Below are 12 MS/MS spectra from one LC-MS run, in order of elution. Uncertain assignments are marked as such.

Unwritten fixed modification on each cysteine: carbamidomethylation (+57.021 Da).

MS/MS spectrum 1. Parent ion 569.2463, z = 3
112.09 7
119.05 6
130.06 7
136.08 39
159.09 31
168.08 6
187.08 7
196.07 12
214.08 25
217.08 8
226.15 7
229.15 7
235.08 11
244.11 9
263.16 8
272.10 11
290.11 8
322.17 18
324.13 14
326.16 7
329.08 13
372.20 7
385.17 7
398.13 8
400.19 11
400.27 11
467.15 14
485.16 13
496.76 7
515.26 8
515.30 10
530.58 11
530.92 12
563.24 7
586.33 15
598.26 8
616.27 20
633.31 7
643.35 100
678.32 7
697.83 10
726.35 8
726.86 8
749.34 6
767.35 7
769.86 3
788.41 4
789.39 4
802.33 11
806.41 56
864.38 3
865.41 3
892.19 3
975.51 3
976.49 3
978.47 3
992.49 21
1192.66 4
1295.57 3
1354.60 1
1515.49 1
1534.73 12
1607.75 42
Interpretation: S[Phospho]SGSDSIWYGADRPK (moderate, 80%) / SS[Phospho]GSDSIWYGADRPK (very weak, 15%)
Localization is not certain.
Ion assignments for the leading candidate:
- 112.09: imm(R-NH3)
- 136.08: imm(Y)
- 159.09: imm(W)
- 214.08: b3-H3PO4
- 226.15: y2-H2O
- 400.19: internal GADR
- 400.27: y3
- 496.76: y8^2
- 515.30: y4
- 563.24: p-H2O^3
- 586.33: y5
- 616.27: b7-H3PO4
- 643.35: y6
- 697.83: y12^2
- 726.35: y13^2
- 769.86: y14^2
- 788.41: y7-H2O
- 789.39: y7-NH3
- 802.33: b8-H3PO4
- 806.41: y7
- 992.49: y8

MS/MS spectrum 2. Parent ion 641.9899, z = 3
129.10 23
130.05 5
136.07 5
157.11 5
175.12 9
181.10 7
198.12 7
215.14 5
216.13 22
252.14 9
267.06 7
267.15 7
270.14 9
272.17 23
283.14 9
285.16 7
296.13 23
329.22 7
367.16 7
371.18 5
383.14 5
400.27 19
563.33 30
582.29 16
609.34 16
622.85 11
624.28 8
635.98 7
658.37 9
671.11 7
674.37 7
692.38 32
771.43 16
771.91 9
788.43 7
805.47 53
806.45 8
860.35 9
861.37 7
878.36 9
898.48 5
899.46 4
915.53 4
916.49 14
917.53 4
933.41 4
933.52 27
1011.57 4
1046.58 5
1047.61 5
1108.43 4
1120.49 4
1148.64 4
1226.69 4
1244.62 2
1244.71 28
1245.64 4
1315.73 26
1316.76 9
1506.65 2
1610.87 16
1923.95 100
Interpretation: SKS[Phospho]PEAPTLQLEYKPR (strong, 90%) / S[Phospho]KSPEAPTLQLEYKPR (very weak, 5%)
Localization is not certain.
Intensity explained: 59%; Backbone bonds with an ion: 12 of 15; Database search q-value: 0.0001; Residues the ladder does not order: S1-K2, P4-E5, P7-T8
Ion assignments for the leading candidate:
- 136.07: imm(Y)
- 175.12: y1
- 198.12: b2-H2O
- 216.13: b2
- 270.14: internal APT
- 272.17: y2
- 285.16: b3-H3PO4
- 383.14: b3
- 400.27: y3
- 563.33: y4
- 582.29: b6-H3PO4
- 609.34: p-H3PO4^3
- 622.85: y10^2
- 635.98: p-H2O^3
- 658.37: y11^2
- 674.37: y5-H2O
- 692.38: y5
- 771.43: y13^2
- 788.43: y6-NH3
- 805.47: y6
- 860.35: b8-H2O
- 878.36: b8
- 916.49: y7-NH3
- 933.52: y7
- 1046.58: y8
- 1226.69: y10-H2O
- 1244.71: y10
- 1315.73: y11
- 1610.87: y14-H3PO4

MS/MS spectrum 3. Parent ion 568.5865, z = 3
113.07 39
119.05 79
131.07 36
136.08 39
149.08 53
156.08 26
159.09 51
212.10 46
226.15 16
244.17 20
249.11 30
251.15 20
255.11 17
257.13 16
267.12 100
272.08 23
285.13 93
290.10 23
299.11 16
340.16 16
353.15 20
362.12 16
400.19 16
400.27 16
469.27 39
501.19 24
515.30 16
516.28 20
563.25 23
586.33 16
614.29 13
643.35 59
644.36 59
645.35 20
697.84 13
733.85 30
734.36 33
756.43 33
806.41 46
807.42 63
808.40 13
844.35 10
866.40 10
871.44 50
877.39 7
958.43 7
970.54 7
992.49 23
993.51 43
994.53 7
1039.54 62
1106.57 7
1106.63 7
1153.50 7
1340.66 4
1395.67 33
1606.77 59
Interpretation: S[Phospho]AASDSIWYGADRPK (very strong, 98%)
Intensity explained: 21%; Backbone bonds with an ion: 8 of 14; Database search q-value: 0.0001; Residues the ladder does not order: S1-A3, S4-I7, P14-K15
Ion assignments:
- 159.09: imm(W)
- 212.10: b3-H3PO4
- 226.15: y2-H2O
- 244.17: y2
- 400.27: y3
- 501.19: b6-H3PO4
- 515.30: y4
- 586.33: y5
- 643.35: y6
- 697.84: y12^2
- 806.41: y7
- 992.49: y8

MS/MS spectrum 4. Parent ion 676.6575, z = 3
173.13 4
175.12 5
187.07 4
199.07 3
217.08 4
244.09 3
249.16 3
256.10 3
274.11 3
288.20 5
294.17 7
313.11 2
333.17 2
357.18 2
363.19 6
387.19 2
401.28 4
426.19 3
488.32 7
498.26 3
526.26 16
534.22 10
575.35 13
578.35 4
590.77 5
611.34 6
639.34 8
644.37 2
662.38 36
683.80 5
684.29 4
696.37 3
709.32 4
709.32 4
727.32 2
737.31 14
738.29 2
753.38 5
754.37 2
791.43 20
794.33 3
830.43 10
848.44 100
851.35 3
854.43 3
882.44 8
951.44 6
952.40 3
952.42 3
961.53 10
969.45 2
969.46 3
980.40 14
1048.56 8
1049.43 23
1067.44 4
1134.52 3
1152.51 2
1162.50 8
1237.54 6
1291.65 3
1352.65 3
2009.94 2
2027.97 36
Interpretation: RHS[Phospho]YIGGESLGESSSLLR (very strong, 99%)
Intensity explained: 86%; Backbone bonds with an ion: 14 of 17; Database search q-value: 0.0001; Residues the ladder does not order: R1-H2, S3-I5
Ion assignments:
- 175.12: y1
- 187.07: internal GE
- 199.07: internal ES-H2O
- 217.08: internal ES
- 244.09: internal GGE
- 288.20: y2
- 294.17: b2
- 363.19: b3-H3PO4
- 387.19: internal GESL
- 401.28: y3
- 426.19: b7^2
- 488.32: y4
- 526.26: b4-H3PO4
- 534.22: b9^2
- 575.35: y5
- 590.77: b10^2
- 639.34: b5-H3PO4
- 644.37: y6-H2O
- 662.38: y6
- 683.80: b12^2
- 696.37: b6-H3PO4
- 709.32: a5
- 727.32: b13^2
- 737.31: b5
- 753.38: b7-H3PO4
- 791.43: y7
- 794.33: b6
- 830.43: y8-H2O
- 848.44: y8
- 851.35: b7
- 882.44: b8-H3PO4
- 961.53: y9
- 969.45: b9-H3PO4
- 980.40: b8
- 1048.56: y10
- 1049.43: b9-H2O
- 1067.44: b9
- 1162.50: b10-H2O
- 1237.54: b11
- 1291.65: y13
- 2027.97: p

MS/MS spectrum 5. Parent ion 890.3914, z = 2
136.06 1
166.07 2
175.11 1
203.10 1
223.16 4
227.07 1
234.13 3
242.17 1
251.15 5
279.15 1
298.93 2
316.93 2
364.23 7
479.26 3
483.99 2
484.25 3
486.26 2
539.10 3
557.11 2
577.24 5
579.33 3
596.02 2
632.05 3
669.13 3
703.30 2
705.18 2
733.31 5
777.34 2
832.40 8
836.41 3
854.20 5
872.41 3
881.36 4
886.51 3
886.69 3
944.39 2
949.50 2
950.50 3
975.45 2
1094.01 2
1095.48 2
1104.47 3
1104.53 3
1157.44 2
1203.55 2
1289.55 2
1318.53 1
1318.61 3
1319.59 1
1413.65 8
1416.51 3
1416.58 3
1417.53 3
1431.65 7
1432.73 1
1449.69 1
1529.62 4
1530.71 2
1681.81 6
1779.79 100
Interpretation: LHIDVEEISS[Phospho]TGEDR (weak, 40%) / LHIDVEEIS[Phospho]STGEDR (weak, 40%) / LHIDVEEISST[Phospho]GEDR (very weak, 15%)
Localization is not certain.
Ion assignments for the leading candidate:
- 223.16: a2
- 251.15: b2
- 364.23: b3
- 479.26: b4
- 733.31: y7-H3PO4
- 836.41: b7
- 949.50: b8
- 975.45: y9-H3PO4
- 1104.47: y10-H3PO4
- 1203.55: b10
- 1416.58: y12
- 1431.65: y13-H3PO4
- 1529.62: y13
- 1779.79: p

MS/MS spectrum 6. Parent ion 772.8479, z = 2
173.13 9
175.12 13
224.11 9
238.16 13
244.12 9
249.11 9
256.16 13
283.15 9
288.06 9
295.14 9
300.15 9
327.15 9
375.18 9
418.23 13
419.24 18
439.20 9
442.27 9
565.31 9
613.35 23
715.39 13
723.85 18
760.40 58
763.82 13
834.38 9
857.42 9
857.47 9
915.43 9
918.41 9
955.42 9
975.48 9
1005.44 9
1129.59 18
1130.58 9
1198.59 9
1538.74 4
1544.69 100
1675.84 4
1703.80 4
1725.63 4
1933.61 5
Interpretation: T[Phospho]FSGPSQFGGGGPLR (weak, 60%) / TFS[Phospho]GPSQFGGGGPLR (very weak, 30%)
Localization is not certain.
Ion assignments for the leading candidate:
- 175.12: y1
- 613.35: y7
- 834.38: b8-H3PO4
- 1129.59: y12

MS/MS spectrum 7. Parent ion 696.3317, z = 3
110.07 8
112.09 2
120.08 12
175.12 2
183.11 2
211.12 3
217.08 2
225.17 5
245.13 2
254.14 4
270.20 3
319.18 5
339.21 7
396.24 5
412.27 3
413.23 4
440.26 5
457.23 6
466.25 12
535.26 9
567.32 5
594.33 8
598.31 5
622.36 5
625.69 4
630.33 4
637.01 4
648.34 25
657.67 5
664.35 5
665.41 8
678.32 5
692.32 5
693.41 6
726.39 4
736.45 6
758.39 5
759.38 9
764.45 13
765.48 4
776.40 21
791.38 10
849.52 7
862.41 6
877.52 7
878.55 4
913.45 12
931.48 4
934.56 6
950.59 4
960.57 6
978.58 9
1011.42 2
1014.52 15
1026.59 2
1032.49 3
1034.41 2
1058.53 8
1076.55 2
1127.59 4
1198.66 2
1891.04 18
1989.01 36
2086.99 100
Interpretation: RLS[Phospho]TPGVALTHQLS[Phospho]FGSR (weak, 50%) / RLST[Phospho]PGVALTHQLS[Phospho]FGSR (weak, 50%)
Localization is not certain.
Ion assignments for the leading candidate:
- 110.07: imm(H)
- 120.08: imm(F)
- 245.13: y2-NH3
- 339.21: b3-H3PO4
- 440.26: b4-H3PO4
- 466.25: y4
- 535.26: y5-H3PO4
- 594.33: b6-H3PO4
- 598.31: b11-H2O^2
- 622.36: b12-H3PO4^2
- 648.34: y6-H3PO4
- 692.32: b6
- 693.41: b7-H3PO4
- 726.39: y14-H3PO4^2
- 764.45: b8-H3PO4
- 776.40: y7-H3PO4
- 791.38: b7
- 862.41: b8
- 877.52: b9-H3PO4
- 913.45: y8-H3PO4
- 978.58: b10-H3PO4
- 1014.52: y9-H3PO4
- 1058.53: b10-H2O
- 1076.55: b10
- 1127.59: y10-H3PO4
- 1198.66: y11-H3PO4
- 2086.99: p

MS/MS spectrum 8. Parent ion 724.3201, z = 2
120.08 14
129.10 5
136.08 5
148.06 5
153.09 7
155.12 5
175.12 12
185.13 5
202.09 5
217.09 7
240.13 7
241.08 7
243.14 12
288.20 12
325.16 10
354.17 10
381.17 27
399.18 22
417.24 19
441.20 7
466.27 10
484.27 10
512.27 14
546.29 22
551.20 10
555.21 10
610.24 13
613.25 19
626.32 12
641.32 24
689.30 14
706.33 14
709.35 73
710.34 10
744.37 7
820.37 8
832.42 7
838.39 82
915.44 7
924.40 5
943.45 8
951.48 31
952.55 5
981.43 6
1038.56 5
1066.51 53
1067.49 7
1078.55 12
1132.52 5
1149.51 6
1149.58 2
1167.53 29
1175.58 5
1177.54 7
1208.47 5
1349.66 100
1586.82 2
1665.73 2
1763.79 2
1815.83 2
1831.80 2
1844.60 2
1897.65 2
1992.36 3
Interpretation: S[Phospho]LTDLEYEELR (very strong, 98%)
Intensity explained: 48%; Backbone bonds with an ion: 9 of 10; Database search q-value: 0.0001; Residues the ladder does not order: S1-L2
Ion assignments:
- 175.12: y1
- 288.20: y2
- 399.18: b4-H3PO4
- 417.24: y3
- 512.27: b5-H3PO4
- 546.29: y4
- 551.20: internal EYEE
- 610.24: b5
- 641.32: b6-H3PO4
- 709.35: y5
- 820.37: y6-H2O
- 838.39: y6
- 951.48: y7
- 1066.51: y8
- 1167.53: y9

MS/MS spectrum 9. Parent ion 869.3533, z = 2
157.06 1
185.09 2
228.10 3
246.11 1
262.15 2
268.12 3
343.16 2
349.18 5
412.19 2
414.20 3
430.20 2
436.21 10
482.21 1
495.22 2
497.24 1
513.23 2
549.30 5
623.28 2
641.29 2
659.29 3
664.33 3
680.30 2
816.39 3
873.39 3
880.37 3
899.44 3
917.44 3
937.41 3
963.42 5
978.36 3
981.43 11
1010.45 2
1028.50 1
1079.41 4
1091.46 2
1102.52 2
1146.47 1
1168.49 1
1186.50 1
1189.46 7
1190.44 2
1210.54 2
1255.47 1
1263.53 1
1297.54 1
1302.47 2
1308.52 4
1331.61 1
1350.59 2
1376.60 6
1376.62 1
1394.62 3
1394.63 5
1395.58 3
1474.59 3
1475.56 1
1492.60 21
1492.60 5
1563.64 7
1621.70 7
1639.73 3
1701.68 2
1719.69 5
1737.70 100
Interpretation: SSAPSTQTS[Phospho]M[Oxidation]DLSSSR (very strong, 98%)
Intensity explained: 71%; Backbone bonds with an ion: 11 of 15; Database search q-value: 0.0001; Residues the ladder does not order: T6-Q7, S9-M10, S15-R16
Ion assignments:
- 228.10: b3-H2O
- 246.11: b3
- 262.15: y2
- 343.16: b4
- 349.18: y3
- 412.19: b5-H2O
- 414.20: internal PSTQ
- 430.20: b5
- 436.21: y4
- 513.23: b6-H2O
- 549.30: y5
- 641.29: b7-H2O
- 659.29: b7
- 664.33: y6
- 880.37: y8-H3PO4
- 978.36: y8
- 981.43: y9-H3PO4
- 1079.41: y9
- 1189.46: y10-H2O
- 1190.44: y10-NH3
- 1210.54: y11-H3PO4
- 1302.47: b12
- 1308.52: y11
- 1394.62: y13-H3PO4
- 1474.59: y13-H2O
- 1475.56: y13-NH3
- 1492.60: y13
- 1563.64: y14
- 1737.70: p

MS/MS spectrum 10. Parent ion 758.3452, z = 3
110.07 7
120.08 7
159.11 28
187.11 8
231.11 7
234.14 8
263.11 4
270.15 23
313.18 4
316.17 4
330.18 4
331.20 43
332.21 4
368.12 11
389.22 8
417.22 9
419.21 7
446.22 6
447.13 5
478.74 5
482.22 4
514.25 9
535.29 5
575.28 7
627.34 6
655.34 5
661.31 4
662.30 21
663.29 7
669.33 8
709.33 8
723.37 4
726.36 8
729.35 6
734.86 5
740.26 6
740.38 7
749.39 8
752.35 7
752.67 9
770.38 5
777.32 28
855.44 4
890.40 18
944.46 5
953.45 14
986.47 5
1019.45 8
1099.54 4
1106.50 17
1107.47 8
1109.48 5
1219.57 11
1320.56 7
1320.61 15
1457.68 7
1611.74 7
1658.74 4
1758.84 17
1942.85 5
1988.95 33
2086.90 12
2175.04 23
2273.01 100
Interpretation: SVT[Phospho]FSTIHTLSELDSEDPSK (weak, 50%) / S[Phospho]VTFSTIHTLSELDSEDPSK (weak, 45%)
Localization is not certain.
Ion assignments for the leading candidate:
- 110.07: imm(H)
- 159.11: a2
- 187.11: b2
- 270.15: b3-H3PO4
- 313.18: y3-H2O
- 331.20: y3
- 368.12: b3
- 417.22: b4-H3PO4
- 446.22: y4
- 447.13: internal DSED
- 478.74: b9-H3PO4^2
- 535.29: b10-H3PO4^2
- 662.30: y6
- 729.35: y13^2
- 752.35: p-H2O^3
- 752.67: p-NH3^3
- 777.32: y7
- 855.44: b8-H3PO4
- 890.40: y8
- 944.46: y17-H2O^2
- 953.45: y17^2
- 1019.45: y9
- 1106.50: y10
- 1219.57: y11
- 1320.61: y12
- 1457.68: y13
- 1611.74: b14
- 1758.84: y16
- 1942.85: b17
- 1988.95: y18-H3PO4
- 2086.90: y18
- 2273.01: p

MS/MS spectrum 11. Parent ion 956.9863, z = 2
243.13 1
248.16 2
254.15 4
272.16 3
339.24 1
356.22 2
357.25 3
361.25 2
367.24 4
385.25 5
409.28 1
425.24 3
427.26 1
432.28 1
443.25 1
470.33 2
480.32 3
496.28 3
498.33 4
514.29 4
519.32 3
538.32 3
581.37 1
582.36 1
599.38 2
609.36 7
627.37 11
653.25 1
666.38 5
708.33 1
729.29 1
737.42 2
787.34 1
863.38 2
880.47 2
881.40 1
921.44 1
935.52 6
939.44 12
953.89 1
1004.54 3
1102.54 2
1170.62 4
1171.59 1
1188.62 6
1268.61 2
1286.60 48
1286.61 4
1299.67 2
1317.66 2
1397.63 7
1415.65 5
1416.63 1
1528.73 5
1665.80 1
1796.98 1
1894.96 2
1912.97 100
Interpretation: LASILEPSS[Phospho]PTAFSALTK (strong, 95%) / LASILEPS[Phospho]SPTAFSALTK (very weak, 5%)
Localization is not certain.
Intensity explained: 81%; Backbone bonds with an ion: 11 of 17; Residues the ladder does not order: L1-S3, P7-S9, P10-T11, T17-K18
Ion assignments for the leading candidate:
- 243.13: internal LE
- 248.16: y2
- 254.15: b3-H2O
- 272.16: b3
- 356.22: internal ILE
- 357.25: a4
- 361.25: y3
- 367.24: b4-H2O
- 385.25: b4
- 432.28: y4
- 480.32: b5-H2O
- 498.33: b5
- 519.32: y5
- 599.38: a6
- 609.36: b6-H2O
- 627.37: b6
- 666.38: y6
- 708.33: y13^2
- 737.42: y7
- 880.47: b9-H3PO4
- 935.52: y9
- 1004.54: y10-H3PO4
- 1188.62: y12-H3PO4
- 1268.61: y12-H2O
- 1286.60: y12
- 1317.66: y13-H3PO4
- 1397.63: y13-H2O
- 1415.65: y13
- 1528.73: y14
- 1665.80: b16
- 1912.97: p

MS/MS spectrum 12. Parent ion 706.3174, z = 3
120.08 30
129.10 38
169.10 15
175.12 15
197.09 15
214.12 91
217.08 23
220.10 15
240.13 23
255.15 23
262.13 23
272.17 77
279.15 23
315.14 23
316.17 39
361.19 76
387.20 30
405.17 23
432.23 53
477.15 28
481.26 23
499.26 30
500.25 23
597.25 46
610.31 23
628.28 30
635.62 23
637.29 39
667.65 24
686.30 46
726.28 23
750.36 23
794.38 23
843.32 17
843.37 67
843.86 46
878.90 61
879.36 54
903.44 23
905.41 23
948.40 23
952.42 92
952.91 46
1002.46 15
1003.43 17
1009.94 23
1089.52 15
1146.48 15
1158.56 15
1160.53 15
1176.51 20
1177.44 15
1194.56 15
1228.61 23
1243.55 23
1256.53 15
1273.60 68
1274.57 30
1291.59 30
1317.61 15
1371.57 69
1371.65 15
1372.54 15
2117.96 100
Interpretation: VNFAGEKPPSSNYEASS[Phospho]PR (strong, 95%) / VNFAGEKPPSSNYEAS[Phospho]SPR (very weak, 5%)
Localization is not certain.
Intensity explained: 51%; Backbone bonds with an ion: 10 of 18; Residues the ladder does not order: V1-N2, G5-K7, S10-N12, A15-S17
Ion assignments for the leading candidate:
- 120.08: imm(F)
- 175.12: y1
- 197.09: b2-NH3
- 214.12: b2
- 255.15: y2-NH3
- 272.17: y2
- 361.19: b3
- 432.23: b4
- 499.26: y5-H3PO4
- 597.25: y5
- 637.29: y12-H3PO4^2
- 686.30: y12^2
- 726.28: y6
- 794.38: y15-H3PO4^2
- 843.37: y15^2
- 878.90: y16^2
- 903.44: y17-H3PO4^2
- 905.41: y8-H3PO4
- 952.42: y17^2
- 1176.51: y11-H3PO4
- 1177.44: y10
- 1228.61: b12
- 1256.53: y11-H2O
- 1273.60: y12-H3PO4
- 1371.57: y12

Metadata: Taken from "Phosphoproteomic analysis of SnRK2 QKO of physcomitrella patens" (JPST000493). Phosphopeptide analysis by LC-MS/MS on a TripleTOF 5600; identification with Mascot and label-free quantification with Skyline. Conditions of this sample: organism: Physcomitrella patens. Proteolysis: trypsin. The measurements were made on TripleTOF 5600.